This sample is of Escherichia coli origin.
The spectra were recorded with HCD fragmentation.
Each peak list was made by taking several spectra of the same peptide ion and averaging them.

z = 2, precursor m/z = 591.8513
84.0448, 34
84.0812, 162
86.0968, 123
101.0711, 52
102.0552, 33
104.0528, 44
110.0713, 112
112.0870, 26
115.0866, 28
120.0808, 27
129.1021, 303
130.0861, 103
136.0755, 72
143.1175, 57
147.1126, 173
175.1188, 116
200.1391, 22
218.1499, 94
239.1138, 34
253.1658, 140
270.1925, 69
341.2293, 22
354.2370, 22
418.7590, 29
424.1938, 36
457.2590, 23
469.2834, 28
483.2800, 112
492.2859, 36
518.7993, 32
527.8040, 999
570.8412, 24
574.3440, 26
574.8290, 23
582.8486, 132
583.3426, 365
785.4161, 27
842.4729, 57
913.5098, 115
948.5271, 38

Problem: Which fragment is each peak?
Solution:
y1 +K	147.1126
y2 +A	218.1499
y7	842.4729
y8 +A	913.5098
y8^2	457.2590
b2 +LR	270.1925
b3 +A	341.2293
b6^2 +PLR	354.2370
b7^2 +E	418.7590
b8^2 +E	483.2800
b9^2 +A	518.7993
y1-H2O	129.1021
y1-NH3	130.0861
y2-H2O	200.1391
b2-NH3	253.1658
b8-NH3	948.5271
prec-H2O^2	582.8486
prec-NH3^2	583.3426
imm E-H2O	84.0448
imm K-NH3	84.0812
imm L/I	86.0968
imm E	102.0552
imm R-NH3	112.0870

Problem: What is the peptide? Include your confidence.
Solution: LRAPLREEAK
How sure: confident